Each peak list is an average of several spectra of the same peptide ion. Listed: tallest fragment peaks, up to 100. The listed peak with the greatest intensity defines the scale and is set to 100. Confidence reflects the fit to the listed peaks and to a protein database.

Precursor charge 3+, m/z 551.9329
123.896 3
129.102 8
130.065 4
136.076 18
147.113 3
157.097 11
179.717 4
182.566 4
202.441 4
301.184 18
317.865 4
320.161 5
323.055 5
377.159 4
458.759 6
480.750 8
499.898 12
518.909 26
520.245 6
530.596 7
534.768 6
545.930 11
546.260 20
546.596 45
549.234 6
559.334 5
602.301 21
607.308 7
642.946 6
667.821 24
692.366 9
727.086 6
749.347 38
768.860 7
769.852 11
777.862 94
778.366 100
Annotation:
* 778.366 = y12++ 13C
* 777.862 = y12++
* 749.347 = y11++
* 518.909 = y12+++
* 667.821 = y10++
* 602.301 = y9++
* 546.260 = parent-NH3+++
* 301.184 = y3
* 136.076 = immonium Y
* 499.898 = y11+++
* 545.930 = parent-H2O+++
* 157.097 = b2
* 129.102 = a2
* 320.161 = b3
* 147.113 = y1
Interpretation: VGYMHW[Oxidation]YQQK[Oxidation]PGK
Estimated probability: 0.60
Alternative assignments: VGYMH[Oxidation]WYQQK[Oxidation]PGK 0.30; VGYM[Oxidation]HWYQQK[Oxidation]PGK 0.10
Too few site-determining ions to place the modification firmly.

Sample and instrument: Method used for fragmentation: HCD.